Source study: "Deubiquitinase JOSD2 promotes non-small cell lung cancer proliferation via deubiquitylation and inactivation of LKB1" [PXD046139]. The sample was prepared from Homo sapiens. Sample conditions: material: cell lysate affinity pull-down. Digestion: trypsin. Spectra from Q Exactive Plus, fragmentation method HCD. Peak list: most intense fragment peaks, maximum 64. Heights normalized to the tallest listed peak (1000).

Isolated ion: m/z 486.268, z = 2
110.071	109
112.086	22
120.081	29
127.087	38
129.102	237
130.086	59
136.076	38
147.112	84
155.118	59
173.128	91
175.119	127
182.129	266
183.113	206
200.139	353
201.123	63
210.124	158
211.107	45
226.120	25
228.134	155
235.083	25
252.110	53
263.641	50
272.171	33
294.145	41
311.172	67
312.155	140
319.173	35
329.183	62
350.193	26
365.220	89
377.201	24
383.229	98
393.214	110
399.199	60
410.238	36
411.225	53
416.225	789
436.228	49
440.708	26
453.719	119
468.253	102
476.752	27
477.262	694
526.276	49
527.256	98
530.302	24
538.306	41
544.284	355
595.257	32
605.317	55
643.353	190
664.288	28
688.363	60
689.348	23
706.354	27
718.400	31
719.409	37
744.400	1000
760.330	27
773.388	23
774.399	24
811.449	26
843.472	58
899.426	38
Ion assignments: 175.119 [y1 +R]; 319.173 [y3 +GS]; 416.225 [y4 +P]; 544.284 [y5 +Q]; 643.353 [y6 +V]; 744.400 [y7 +T]; 843.472 [y8 +V]; 228.134 [b2 +QV]; 329.183 [b3 +T]; 399.199 [y4-NH3]; 526.276 [y5-H2O]; 527.256 [y5-NH3]; 263.641 [y5-H2O(2+)]; 210.124 [b2-H2O]; 211.107 [b2-NH3]; 311.172 [b3-H2O]; 312.155 [b3-NH3]; 410.238 [b4-H2O]; 411.225 [b4-NH3]; 200.139 [a2]; 477.262 [parent-H2O(2+)]; 173.128 [internal VT-CO]; 183.113 [internal VT-H2O]; 201.123 [internal VT]; 226.120 [internal QP]; 112.086 [R-NH3 immonium]
Peptide candidates:
#1 QVTVQPGSR (near certain)
Mods: none | Calculated monoisotopic mass: 970.5196 Da | Explained intensity: 69% | Bonds covered: 7 of 8 | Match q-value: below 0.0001 | Residues whose order the peaks leave open: G7-S8